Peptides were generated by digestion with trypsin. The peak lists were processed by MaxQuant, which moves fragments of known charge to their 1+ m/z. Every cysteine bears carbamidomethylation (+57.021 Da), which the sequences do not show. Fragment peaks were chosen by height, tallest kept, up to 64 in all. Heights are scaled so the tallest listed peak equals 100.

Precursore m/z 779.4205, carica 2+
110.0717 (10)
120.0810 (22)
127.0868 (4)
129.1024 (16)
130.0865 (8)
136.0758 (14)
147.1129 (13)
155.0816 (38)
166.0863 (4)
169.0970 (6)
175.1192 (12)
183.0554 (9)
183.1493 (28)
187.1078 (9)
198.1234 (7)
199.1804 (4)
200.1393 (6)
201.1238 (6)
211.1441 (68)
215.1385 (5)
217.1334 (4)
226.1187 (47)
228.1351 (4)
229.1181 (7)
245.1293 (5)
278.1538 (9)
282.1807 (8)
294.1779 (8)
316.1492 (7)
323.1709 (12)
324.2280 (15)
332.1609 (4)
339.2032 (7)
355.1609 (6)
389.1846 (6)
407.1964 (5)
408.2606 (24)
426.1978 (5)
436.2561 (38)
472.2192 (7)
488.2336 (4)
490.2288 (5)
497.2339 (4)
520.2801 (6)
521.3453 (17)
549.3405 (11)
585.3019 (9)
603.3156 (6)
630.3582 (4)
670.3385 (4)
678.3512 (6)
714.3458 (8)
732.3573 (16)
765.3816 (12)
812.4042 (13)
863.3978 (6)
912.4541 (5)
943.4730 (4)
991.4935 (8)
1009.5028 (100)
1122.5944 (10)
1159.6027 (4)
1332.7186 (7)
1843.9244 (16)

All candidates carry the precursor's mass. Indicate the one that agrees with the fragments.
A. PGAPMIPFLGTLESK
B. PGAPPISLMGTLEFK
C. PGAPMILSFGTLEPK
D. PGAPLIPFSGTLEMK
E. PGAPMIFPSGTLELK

D; PGAPLIPFSGTLEMK.

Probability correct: 99%
Ion assignments: imm F = 120.0810; a2 = 127.0868; y1-H2O = 129.1024; y1-NH3 = 130.0865; y1 = 147.1129; b2 = 155.0816; internal AP = 169.0970; internal PL-CO = 183.1493; a3 = 198.1234; internal PL = 211.1441; internal TL = 215.1385; internal PF-CO = 217.1334; b3 = 226.1187; internal PF = 245.1293; y2 = 278.1538; internal APL = 282.1807; b4 = 323.1709; internal PLI = 324.2280; internal PFS = 332.1609; internal GAPL = 339.2032; y3-H2O = 389.1846; y3 = 407.1964; a5 = 408.2606; b5 = 436.2561; internal PFSGT = 490.2288; y4 = 520.2801; a6 = 521.3453; b6 = 549.3405; y5-H2O = 603.3156; y6 = 678.3512; y7 = 765.3816; y8 = 912.4541; y9-H2O = 991.4935; y9 = 1009.5028; y10 = 1122.5944; y12 = 1332.7186